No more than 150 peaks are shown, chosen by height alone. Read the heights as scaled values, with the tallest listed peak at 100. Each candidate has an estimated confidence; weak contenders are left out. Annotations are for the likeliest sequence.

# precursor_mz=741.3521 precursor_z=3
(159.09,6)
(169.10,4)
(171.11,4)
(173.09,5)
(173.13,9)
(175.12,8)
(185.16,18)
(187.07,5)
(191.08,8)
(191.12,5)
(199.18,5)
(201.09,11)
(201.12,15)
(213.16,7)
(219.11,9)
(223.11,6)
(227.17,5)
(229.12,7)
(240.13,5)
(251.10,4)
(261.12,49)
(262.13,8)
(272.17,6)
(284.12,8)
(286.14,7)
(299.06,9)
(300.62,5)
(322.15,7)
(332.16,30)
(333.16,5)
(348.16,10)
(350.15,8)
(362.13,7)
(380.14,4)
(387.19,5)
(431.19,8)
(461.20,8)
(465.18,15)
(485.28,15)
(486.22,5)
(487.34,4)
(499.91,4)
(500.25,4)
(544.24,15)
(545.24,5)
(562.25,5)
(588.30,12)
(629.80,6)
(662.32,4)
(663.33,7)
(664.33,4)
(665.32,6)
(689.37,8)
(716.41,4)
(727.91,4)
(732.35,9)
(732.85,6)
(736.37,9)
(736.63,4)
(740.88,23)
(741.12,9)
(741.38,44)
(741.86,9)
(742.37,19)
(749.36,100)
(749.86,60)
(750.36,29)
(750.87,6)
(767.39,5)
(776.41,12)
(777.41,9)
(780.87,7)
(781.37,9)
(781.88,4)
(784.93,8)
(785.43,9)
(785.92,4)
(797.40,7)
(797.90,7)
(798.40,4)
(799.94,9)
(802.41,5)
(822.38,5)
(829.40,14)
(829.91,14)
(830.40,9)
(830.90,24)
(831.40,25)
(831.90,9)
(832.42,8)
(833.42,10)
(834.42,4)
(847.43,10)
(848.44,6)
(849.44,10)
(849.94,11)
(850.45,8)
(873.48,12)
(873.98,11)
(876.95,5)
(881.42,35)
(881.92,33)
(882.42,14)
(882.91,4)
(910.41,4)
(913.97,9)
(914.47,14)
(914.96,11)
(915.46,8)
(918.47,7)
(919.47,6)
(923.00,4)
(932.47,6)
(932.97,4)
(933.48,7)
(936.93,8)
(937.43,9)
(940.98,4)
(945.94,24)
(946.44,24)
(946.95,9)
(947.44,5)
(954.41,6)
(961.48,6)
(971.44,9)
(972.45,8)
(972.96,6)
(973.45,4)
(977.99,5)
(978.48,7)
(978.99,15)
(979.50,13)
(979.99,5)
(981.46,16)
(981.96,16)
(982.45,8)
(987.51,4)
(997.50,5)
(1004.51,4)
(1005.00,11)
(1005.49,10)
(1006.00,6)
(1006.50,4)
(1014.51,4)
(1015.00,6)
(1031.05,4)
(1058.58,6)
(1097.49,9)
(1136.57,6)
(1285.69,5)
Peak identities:
175.12: y1 +R
272.17: y2 +P
588.30: y5 +CGR
971.44: y9
486.22: y9(2+)
629.80: y12(2+) +SSL
665.32: y13(2+) +A
749.36: y15(2+) +PA
830.90: y16(2+) +Y
881.42: y17(2+) +T
945.94: y18(2+) +E
981.46: y19(2+) +A
261.12: b2 +(ac)-AF
332.16: b3 +A
461.20: b4 +E
562.25: b5 +T
286.14: y5-NH3(2+)
954.41: y9-NH3
936.93: y18-H2O(2+)
544.24: b5-H2O
240.13: int PAA
348.16: int FAE
262.13: b2 M+1
333.16: b3 M+1
545.24: b5-H2O M+1
749.86: y15(2+) M+1
750.36: y15(2+) M+2
750.87: y15(2+) M+3
831.40: y16(2+) M+1
831.90: y16(2+) M+2
881.92: y17(2+) M+1
882.42: y17(2+) M+2
882.91: y17(2+) M+3
937.43: y18-H2O(2+) M+1
946.44: y18(2+) M+1
946.95: y18(2+) M+2
947.44: y18(2+) M+3
972.45: y9 M+1
973.45: y9 M+2
981.96: y19(2+) M+1
982.45: y19(2+) M+2
First choice: (ac)-AFAETYPAASSLPNGDCGRPR, probability 0.90
Mass error: +5.5 ppm | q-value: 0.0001 | Taxon: Homo sapiens

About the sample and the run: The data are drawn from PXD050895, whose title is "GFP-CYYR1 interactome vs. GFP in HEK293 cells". This sample is of Homo sapiens origin. Experimental condition: strain: HEK293; material: cell lysate; extract: GFP-Trap affinity pull-down. Enzyme used for proteolysis: trypsin. MS instrument: Q Exactive HF-X | fragmentation: HCD.